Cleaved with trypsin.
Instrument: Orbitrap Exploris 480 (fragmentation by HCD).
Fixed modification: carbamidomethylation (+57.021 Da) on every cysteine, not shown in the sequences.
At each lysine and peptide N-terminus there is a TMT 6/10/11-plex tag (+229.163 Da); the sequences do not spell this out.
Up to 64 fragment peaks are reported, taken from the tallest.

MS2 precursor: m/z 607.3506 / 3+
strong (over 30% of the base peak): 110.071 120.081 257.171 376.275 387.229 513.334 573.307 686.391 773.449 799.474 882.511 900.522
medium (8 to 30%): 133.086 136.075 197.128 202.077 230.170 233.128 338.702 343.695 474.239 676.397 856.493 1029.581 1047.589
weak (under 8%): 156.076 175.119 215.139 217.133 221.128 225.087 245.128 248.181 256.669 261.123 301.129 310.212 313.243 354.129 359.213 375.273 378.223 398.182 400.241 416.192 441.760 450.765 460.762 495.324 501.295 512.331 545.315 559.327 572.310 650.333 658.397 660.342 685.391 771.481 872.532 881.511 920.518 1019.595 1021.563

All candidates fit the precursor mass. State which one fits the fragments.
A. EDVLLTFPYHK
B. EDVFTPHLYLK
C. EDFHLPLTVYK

Best fit: A

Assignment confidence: high
Peak annotations:
110.071 → immonium H
120.081 → immonium F
136.075 → immonium Y
197.128 → int LT-18
215.139 → int LT
217.133 → int FP-28
230.170 → intact tag
233.128 → int PY-28
245.128 → int FP
257.171 → y2^2
261.123 → int PY
301.129 → int YH
338.702 → y3^2
359.213 → b1
376.275 → y1
387.229 → y4^2
398.182 → int PYH
460.762 → y5^2
474.239 → b2
495.324 → y2-18
513.334 → y2
545.315 → a3
573.307 → b3
658.397 → a4
676.397 → y3
686.391 → b4
771.481 → a5
773.449 → y4
799.474 → b5
872.532 → a6
882.511 → b6-18
900.522 → b6
920.518 → y5
1019.595 → a7
1021.563 → y6
1029.581 → b7-18
1047.589 → b7